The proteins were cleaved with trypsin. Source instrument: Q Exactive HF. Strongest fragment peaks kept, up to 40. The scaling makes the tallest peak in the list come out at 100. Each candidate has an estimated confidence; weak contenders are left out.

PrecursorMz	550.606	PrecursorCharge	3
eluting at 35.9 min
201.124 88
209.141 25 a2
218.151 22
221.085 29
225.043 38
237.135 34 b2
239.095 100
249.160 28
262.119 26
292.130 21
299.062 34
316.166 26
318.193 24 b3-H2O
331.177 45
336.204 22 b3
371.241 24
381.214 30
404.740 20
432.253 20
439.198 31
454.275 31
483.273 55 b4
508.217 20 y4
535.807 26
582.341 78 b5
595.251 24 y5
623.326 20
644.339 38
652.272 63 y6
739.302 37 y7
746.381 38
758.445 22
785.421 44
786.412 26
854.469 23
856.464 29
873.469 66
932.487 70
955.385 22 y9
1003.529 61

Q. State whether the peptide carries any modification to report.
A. No, there is none to report.

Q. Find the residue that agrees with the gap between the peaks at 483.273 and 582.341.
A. The observed gap, 99.068, agrees with the residue mass of valine (V), 99.068.

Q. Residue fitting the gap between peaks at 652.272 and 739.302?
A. A residue mass of 87.032, that of serine (S), matches the observed gap of 87.030.

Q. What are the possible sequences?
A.
- HVVFVLDTSGSMSDR	99%

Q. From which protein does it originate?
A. Inter-alpha-trypsin inhibitor heavy chain H4-like isoform X1 (LOC113522488, A0A6J3CFW0), residues 338 to 352.

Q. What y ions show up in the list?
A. y4, y5, y6, y7 and y9.

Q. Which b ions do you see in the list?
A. b2, b3, b4 and b5.

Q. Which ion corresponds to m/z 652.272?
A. The m/z 652.272 peak is y6, meaning the last 6 residues (GSMSDR), charge 1+.